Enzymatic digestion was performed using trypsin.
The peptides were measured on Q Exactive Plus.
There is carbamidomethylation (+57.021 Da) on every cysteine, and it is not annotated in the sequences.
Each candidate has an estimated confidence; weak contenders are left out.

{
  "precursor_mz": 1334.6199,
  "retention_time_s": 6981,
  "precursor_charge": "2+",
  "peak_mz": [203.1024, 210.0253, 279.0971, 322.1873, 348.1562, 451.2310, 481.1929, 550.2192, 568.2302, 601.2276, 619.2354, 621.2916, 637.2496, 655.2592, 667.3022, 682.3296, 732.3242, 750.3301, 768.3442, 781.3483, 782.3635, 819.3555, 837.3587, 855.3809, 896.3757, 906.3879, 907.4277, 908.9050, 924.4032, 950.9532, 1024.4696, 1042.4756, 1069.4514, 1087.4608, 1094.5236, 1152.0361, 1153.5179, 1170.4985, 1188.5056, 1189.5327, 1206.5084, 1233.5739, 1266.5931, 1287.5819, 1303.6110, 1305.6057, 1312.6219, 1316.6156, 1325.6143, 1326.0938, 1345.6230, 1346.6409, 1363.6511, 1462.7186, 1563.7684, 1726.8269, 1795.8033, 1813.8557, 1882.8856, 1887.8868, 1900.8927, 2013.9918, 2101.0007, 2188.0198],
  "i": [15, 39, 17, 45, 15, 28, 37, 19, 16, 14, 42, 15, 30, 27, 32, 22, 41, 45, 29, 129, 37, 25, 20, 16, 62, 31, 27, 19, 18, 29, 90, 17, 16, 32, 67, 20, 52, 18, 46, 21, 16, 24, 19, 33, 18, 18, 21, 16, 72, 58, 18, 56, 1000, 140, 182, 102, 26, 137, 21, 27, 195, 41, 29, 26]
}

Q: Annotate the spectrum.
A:
y2: 322.1873
y3: 451.2310
y5: 667.3022
y6: 781.3483
y7: 896.3757
y8: 1024.4696
y9: 1153.5179
y10: 1266.5931
y11: 1363.6511
y11(2+): 682.3296
y12: 1462.7186
y13: 1563.7684
y14: 1726.8269
y15: 1813.8557
y15(2+): 907.4277
y16: 1900.8927
y16(2+): 950.9532
y17: 2013.9918
y18: 2101.0007
y19: 2188.0198
y19(2+): 1094.5236
y20(2+): 1152.0361
y21(2+): 1233.5739
b2: 203.1024
b4: 481.1929
b5: 568.2302
b6: 655.2592
b7: 768.3442
b8: 855.3809
b11: 1206.5084
b17: 1887.8868
y11-H2O: 1345.6230
y11-NH3: 1346.6409
y16-H2O: 1882.8856
b3-H2O: 348.1562
b5-H2O: 550.2192
b6-H2O: 637.2496
b7-H2O: 750.3301
b8-H2O: 837.3587
b9-H2O: 924.4032
b10-H2O: 1087.4608
b11-H2O: 1188.5056
b12-H2O: 1287.5819
parent-H2O(2+): 1325.6143
parent-NH3(2+): 1326.0938
YD internal: 279.0971

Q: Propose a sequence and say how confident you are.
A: TTYDSSLSSYTVPLEKDNSEEFR - 0.99

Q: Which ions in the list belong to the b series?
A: b2, b4, b5, b6, b7, b8, b11 and b17.

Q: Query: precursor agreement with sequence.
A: Error in ppm: +2.4 (calculated m/z 1334.6167).

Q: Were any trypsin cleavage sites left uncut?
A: Yes: after K16 (1 in all).